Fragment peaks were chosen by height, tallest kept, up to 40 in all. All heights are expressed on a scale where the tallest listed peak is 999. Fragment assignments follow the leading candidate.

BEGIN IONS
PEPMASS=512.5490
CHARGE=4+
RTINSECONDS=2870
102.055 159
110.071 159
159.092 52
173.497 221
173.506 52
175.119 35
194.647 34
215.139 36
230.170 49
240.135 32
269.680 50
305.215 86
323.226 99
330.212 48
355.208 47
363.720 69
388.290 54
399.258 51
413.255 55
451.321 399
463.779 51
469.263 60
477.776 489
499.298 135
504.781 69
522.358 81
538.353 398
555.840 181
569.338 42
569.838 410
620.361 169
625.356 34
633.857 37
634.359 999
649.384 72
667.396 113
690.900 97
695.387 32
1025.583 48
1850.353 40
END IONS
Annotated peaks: 451.321 (y1), 538.353 (y2), 269.680 (y2++), 667.396 (y3), 363.720 (b3++), 413.255 (b4++), 477.776 (b5++), 1025.583 (b6), 569.838 (b7++), 634.359 (b8++), 690.900 (b9++), 649.384 (y3-H2O), 355.208 (b3-NH3++), 469.263 (b5-NH3++), 504.781 (b6-NH3++), 625.356 (b8-H2O++), 102.055 (imm(E)), 110.071 (imm(H)), 305.215 (tag ion)
Best hit: [TMTpro]-RQHVEAIELESK[TMTpro]
How sure: 99%
Modifications: a TMTpro tag on the N-terminus and a TMTpro tag on K12 | Precursor error: -2.4 ppm | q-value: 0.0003 | Precursor neutral mass: 2046.167 Da | Order not fixed by the main ion series: R1-H3

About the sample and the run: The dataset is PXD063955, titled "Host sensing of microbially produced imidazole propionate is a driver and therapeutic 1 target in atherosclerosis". Species: Mus musculus. Protease for the digest: trypsin. Mass spectrometer Orbitrap Fusion, fragmentation HCD.